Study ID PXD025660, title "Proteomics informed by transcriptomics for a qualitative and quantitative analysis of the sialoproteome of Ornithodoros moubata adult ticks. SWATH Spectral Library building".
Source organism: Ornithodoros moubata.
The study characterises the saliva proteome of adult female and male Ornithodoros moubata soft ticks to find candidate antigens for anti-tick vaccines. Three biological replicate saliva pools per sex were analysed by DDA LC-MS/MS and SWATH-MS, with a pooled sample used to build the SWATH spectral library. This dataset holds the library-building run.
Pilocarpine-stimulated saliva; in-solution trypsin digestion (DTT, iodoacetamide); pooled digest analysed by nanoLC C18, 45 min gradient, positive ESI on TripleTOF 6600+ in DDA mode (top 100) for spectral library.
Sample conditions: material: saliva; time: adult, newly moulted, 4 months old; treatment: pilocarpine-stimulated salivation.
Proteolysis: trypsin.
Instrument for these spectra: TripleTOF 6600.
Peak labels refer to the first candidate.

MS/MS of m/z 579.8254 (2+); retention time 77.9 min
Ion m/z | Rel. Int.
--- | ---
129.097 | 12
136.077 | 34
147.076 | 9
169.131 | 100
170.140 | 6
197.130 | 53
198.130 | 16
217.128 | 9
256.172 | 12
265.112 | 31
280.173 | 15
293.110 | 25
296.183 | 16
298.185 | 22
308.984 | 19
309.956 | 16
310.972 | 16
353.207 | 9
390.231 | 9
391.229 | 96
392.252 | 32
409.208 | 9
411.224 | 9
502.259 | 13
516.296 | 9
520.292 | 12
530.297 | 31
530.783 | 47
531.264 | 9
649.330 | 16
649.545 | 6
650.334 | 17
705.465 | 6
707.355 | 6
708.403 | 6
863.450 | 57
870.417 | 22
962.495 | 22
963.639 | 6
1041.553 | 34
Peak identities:
- 391.229: y3 +PFK
- 520.292: y4 +E
- 649.330: y5 +E
- 863.450: y7 +TI
- 962.495: y8 +V
- 530.297: y9^2 +P
- 197.130: b2 +VP
- 502.259: y4-H2O
- 1041.553: y9-H2O
- 169.131: a2
- 198.130: b2 M+1
Peptide call: VPVTIEEPFK
Posterior probability: 0.99
Formula: C55H87N11O16; Explained intensity: 50%; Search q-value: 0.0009; Taxon: Ornithodoros moubata; Observed mass: 1157.636 Da; Order not fixed by the main ion series: T4-I5, P8-K10